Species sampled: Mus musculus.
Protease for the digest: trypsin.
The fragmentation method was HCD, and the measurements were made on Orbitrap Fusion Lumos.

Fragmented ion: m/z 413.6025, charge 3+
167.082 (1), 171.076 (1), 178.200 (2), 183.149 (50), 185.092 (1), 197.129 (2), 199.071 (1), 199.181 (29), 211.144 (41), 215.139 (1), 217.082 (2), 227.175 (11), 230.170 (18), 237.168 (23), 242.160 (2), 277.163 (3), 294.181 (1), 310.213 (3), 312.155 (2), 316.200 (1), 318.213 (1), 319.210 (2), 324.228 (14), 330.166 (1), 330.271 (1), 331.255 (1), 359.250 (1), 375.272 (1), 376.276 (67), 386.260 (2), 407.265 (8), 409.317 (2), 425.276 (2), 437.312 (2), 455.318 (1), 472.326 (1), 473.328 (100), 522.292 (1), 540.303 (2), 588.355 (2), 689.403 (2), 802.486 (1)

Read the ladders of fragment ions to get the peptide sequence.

A neutral mass of 1237.786 Da follows from the precursor at m/z 413.6025 with charge 3+.

Reading from the C-terminal end, the y series starts at water plus a proton (19.018):
y1 376.276: +357.258 = K(+229.16)
y2 473.328: +97.052 = P
y3 588.355: +115.027 = D
y4 689.403: +101.048 = T
y5 802.486: +113.083 = L/I
Delta mass, final y ion to intact peptide (MH+): 436.31 = an unread stretch

b series, read from the N-terminus, beginning at a proton (1.007):
b2 227.175: +226.168 = tentatively L/I + L/I
b3 324.228: +97.053 = P
b4 437.312: +113.084 = L/I

So far the sequence reads {226.168}PLLTDPK[TMT6plex], with masses in place of the unread parts. L stands for leucine or isoleucine, which have the same mass.

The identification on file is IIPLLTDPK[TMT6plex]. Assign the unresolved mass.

The gap of 226.168 is II, calculated 226.168.
Whole peptide: calculated 1237.785 Da, measured 1237.786.

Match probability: 0.99
Peak identities: 183.15 (IP-CO internal) | 197.13 (LT-H2O internal) | 199.07 (TD-H2O internal) | 199.18 (a2) | 211.14 (IP internal) | 215.14 (LT internal) | 217.08 (TD internal) | 227.18 (b2) | 230.17 (tag ion) | 237.17 (y2 2+) | 312.16 (LTD-H2O internal) | 324.23 (b3) | 330.17 (LTD internal) | 359.25 (y1-NH3) | 376.28 (y1) | 409.32 (a4) | 425.28 (PLLT internal) | 437.31 (b4) | 455.32 (y2-H2O) | 473.33 (y2) | 540.30 (PLLTD internal) | 588.36 (y3) | 689.40 (y4) | 802.49 (y5)